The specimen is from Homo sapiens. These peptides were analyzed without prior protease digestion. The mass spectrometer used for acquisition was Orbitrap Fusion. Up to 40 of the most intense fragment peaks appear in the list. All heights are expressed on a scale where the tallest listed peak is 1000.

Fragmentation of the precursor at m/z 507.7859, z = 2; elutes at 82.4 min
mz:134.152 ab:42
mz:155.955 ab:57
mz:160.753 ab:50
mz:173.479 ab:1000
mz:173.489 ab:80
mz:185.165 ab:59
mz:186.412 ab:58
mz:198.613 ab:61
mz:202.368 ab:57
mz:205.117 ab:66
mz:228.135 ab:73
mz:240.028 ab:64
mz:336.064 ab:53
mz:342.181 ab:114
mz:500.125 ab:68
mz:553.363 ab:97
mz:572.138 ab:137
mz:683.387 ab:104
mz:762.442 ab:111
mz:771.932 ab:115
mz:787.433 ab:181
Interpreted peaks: -
Peptide candidates: unassigned